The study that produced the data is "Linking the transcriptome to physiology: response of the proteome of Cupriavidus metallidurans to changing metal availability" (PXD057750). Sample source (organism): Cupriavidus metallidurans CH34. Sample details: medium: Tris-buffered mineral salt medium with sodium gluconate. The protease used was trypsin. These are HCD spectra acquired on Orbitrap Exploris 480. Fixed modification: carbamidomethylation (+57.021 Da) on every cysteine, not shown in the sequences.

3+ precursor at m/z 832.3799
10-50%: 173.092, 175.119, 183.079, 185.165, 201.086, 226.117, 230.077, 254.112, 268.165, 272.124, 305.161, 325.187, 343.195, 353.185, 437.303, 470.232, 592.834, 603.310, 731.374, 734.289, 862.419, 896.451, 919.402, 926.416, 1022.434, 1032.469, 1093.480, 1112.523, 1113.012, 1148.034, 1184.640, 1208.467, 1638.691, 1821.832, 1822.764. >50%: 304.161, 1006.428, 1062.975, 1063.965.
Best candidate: EAAVLCGRPWFDACMQAIDER
Conf.: confident, 99%
Monoisotopic mass: 2494.1192 Da | Mass error: -0.5 ppm | Explained intensity: 57% | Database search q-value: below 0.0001 | Protein: Probable nicotinate-nucleotide pyrophosphorylase [carboxylating] (nadC, Q1LJD0) | Taxon: Cupriavidus metallidurans | Observed mass: 2494.118 Da | Order not shown by the fragments: E1-A2, G7-R8, P9-D12, A17-D19
Fragment assignments:
  304.161 y2
  1062.975 y17²⁺
  1006.428 y16²⁺
  272.124 b3
  201.086 b2
  175.119 y1
  1093.480 y9
  926.416 y15²⁺
  603.310 y5
  173.092 a2
  1112.523 y18²⁺
  1638.691 y13
  353.185 b4-H2O
  254.112 b3-H2O
  862.419 y7
  1022.434 y8
  1148.034 y19²⁺
  731.374 y6
  183.079 b2-H2O